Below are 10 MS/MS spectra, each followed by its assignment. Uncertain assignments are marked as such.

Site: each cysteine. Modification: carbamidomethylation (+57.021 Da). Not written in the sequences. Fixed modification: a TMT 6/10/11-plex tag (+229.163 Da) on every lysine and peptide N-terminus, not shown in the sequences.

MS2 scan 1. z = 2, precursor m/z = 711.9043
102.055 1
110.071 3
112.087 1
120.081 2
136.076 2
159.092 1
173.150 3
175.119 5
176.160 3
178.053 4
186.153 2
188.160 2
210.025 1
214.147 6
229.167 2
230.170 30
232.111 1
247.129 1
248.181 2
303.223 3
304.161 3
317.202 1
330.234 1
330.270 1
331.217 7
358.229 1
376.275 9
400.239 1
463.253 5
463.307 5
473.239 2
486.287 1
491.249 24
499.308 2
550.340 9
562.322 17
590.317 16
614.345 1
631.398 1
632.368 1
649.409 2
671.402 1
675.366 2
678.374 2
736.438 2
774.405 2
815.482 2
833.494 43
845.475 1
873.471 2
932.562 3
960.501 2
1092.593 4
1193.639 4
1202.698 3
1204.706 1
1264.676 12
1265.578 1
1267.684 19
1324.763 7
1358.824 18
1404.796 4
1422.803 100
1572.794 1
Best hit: not identified

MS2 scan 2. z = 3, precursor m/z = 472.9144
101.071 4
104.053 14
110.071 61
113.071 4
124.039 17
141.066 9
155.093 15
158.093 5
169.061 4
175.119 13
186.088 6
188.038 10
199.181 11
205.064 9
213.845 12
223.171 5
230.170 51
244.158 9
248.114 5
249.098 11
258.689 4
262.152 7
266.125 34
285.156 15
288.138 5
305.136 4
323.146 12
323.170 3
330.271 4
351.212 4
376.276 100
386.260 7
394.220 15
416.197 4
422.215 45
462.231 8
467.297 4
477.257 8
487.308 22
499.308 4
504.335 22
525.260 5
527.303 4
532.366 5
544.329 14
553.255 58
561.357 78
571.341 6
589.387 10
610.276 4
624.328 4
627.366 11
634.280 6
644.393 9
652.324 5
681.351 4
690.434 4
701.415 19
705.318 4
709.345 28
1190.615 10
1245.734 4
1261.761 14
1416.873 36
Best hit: no confident match

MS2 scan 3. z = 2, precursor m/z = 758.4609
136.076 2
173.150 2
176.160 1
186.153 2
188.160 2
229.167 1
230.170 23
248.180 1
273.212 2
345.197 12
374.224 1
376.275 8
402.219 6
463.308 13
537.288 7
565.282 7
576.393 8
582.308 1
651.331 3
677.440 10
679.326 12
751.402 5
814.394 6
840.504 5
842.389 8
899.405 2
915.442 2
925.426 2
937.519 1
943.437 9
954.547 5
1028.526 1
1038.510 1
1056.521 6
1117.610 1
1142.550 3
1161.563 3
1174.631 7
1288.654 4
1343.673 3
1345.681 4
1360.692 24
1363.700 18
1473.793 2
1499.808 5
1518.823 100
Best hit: DGTLLQPSVK [40%]
Peaks accounted for:
230.170: tag ion
345.197: b(1)
374.224: a(2)
376.275: y(1)
402.219: b(2)
937.519: b(7)-NH3
954.547: b(7)

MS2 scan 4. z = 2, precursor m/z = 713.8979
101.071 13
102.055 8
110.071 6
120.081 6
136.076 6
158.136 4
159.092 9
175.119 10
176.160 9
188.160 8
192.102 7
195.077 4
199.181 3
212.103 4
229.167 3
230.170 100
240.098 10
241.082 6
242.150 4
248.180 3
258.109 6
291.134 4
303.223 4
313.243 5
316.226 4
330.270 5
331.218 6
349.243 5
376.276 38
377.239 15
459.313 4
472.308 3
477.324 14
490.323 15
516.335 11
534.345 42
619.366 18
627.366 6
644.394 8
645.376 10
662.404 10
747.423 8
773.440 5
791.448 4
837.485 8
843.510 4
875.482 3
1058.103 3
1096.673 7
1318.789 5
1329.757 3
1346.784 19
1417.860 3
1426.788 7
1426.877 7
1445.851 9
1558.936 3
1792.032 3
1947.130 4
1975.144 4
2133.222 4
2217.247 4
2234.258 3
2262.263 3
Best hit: no peptide assigned

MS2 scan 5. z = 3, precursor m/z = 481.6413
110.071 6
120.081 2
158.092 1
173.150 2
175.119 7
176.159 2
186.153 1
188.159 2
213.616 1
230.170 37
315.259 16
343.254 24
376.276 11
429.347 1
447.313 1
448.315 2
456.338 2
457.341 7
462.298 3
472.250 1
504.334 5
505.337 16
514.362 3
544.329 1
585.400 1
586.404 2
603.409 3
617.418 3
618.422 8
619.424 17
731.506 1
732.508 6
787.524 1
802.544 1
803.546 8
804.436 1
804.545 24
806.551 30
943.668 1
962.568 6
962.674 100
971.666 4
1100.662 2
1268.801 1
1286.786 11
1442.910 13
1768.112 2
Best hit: LASLKPAER [40%]
Peaks accounted for:
158.092: y(1)-NH3
175.119: y(1)
230.170: tag ion
315.259: a(1)
343.254: b(1)
472.250: y(4)
943.668: a(5)
971.666: b(5)
1100.662: y(8)
1268.801: b(8)
1442.910: prec

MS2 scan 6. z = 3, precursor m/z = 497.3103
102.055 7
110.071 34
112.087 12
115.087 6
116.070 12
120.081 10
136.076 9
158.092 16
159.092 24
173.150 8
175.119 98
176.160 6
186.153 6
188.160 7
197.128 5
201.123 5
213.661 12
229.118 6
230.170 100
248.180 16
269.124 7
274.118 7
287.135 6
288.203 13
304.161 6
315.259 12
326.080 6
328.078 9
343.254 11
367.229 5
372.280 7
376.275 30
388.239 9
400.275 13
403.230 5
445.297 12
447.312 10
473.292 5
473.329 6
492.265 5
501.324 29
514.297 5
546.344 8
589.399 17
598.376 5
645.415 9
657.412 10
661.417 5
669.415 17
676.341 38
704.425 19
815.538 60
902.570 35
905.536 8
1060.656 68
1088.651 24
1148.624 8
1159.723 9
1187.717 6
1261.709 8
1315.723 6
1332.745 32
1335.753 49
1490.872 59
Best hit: unassigned

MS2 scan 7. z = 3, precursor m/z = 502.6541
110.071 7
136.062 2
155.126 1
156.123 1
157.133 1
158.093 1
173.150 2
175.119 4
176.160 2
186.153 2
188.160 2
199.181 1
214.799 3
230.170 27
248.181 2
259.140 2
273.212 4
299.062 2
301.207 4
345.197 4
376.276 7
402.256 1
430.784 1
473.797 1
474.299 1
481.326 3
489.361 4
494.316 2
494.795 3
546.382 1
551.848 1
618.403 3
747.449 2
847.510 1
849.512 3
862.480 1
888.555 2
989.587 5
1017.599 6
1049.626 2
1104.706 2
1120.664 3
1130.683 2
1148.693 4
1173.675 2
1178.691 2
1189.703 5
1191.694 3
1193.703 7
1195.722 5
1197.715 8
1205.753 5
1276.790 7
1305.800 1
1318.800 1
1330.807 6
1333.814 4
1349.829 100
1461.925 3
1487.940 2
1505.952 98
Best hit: ATEKELK [75%]
Peaks accounted for:
230.170: tag ion
273.212: a(1)
301.207: b(1)
376.276: y(1)
402.256: b(2)
489.361: y(2)
618.403: y(3)
888.555: b(4)
1017.599: b(5)
1104.706: y(5)
1130.683: b(6)
1205.753: y(6)
1505.952: prec

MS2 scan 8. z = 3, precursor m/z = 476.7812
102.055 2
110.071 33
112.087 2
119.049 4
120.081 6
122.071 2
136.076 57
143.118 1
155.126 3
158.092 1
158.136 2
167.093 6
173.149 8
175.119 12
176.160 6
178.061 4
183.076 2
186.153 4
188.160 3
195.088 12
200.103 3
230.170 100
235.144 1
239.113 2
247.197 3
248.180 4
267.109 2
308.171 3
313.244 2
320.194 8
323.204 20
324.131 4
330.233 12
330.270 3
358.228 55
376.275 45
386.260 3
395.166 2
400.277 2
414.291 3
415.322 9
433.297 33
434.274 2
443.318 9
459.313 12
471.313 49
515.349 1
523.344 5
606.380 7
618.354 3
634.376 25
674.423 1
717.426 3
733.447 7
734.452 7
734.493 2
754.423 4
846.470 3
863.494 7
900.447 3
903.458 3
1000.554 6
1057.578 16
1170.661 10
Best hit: unidentified

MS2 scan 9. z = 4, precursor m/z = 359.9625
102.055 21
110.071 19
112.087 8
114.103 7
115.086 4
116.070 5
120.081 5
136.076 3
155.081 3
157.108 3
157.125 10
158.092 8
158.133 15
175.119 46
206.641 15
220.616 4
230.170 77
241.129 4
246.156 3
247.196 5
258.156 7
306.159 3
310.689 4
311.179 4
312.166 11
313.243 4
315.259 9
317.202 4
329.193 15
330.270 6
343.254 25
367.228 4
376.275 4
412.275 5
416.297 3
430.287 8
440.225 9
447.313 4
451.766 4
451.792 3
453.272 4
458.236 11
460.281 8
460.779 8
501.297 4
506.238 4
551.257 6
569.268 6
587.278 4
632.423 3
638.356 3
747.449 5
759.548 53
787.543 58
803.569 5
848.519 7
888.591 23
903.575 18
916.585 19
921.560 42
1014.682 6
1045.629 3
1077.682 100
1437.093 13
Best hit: no confident match

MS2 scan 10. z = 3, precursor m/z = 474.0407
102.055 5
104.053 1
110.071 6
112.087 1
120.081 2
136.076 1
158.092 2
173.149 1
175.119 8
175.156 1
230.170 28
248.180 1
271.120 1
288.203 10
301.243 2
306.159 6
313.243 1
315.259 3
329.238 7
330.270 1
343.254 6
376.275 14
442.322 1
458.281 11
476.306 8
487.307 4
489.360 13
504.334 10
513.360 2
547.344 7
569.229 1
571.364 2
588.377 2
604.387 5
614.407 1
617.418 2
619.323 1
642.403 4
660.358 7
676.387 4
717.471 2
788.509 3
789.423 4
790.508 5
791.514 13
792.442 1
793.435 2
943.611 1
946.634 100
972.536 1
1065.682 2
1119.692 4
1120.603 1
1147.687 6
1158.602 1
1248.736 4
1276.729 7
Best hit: none found

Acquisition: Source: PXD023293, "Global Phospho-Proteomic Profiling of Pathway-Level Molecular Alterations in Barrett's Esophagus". Derived from Homo sapiens. The enzyme used for digestion was trypsin. Acquired on Q Exactive HF-X. Where isotope peaks gave a fragment's charge, it was converted to its singly charged m/z.